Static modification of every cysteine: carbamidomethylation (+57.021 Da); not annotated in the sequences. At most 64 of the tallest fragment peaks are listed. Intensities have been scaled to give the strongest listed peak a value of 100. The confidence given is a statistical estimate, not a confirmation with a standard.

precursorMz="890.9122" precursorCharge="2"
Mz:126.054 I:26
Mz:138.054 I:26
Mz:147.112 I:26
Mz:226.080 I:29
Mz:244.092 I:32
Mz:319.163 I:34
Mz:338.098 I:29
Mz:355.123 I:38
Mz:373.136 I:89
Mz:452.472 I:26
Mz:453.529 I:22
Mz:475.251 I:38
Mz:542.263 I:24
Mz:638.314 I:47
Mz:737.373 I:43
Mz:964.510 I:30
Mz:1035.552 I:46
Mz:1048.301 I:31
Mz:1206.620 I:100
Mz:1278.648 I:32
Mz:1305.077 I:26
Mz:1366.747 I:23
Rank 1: ENEMAGNAVQVYGVGDK - 99%
Modifications: none; Formula: C74H117N21O28S; Matched intensity: 67%; Bond coverage: 10 of 16; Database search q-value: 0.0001; Neutral mass: 1779.810 Da; Order not shown by the fragments: E1-N2, M4-A5, G6-N7, V9-Q10, G13-V14, G15-D16
Labelled peaks: 147.11 = y1 | 319.16 = y3 | 475.25 = y5 | 638.31 = y6 | 737.37 = y7 | 964.51 = y9 | 1035.55 = y10 | 1206.62 = y12 | 244.09 = b2 | 373.14 = b3 | 226.08 = b2-H2O | 355.12 = b3-H2O

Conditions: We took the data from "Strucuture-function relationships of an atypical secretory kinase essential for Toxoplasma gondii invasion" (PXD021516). Derived from Toxoplasma gondii GT1. Peptides were produced with trypsin as the protease. Spectrometer: Q Exactive Plus.